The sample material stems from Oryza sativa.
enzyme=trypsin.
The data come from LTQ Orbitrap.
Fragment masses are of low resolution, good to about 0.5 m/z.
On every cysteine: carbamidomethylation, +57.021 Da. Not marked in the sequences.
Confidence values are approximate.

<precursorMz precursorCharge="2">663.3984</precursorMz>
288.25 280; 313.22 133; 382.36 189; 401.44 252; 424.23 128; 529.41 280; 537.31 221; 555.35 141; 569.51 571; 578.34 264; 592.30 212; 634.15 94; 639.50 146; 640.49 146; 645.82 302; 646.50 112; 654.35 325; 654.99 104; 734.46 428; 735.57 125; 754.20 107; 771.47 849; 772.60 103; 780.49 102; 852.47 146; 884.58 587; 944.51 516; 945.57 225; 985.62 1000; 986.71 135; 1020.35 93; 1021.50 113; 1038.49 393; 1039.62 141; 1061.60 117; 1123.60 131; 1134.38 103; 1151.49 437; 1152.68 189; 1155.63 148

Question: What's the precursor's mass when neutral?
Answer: 1324.782 Da = 2 × (m/z − 1.00728).

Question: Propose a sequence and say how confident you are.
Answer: AVGLTLNQQLLR
Est. probability: 0.99
Could also be: none close

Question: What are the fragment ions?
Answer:
- 288.25: y2
- 313.22: a4
- 401.44: y3
- 424.23: b5-H2O
- 529.41: y4
- 537.31: b6-H2O
- 555.35: b6
- 569.51: y10-H2O 2+
- 578.34: y10 2+
- 639.50: y5-H2O
- 640.49: y5-NH3
- 654.35: precursor-H2O 2+
- 771.47: y6
- 772.60: y6 isotope
- 780.49: b8-NH3
- 884.58: y7
- 985.62: y8
- 986.71: y8 isotope
- 1021.50: b10-NH3
- 1038.49: b10
- 1039.62: b10 isotope
- 1155.63: y10

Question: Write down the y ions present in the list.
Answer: y2, y3, y4, y6, y7, y8 and y10.

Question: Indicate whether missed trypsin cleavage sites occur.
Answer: The peptide contains none.

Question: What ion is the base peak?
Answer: The signal at m/z 985.62 is annotated y8: the last 8 residues (TLNQQLLR), charge 1+.

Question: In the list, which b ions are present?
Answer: b6 and b10.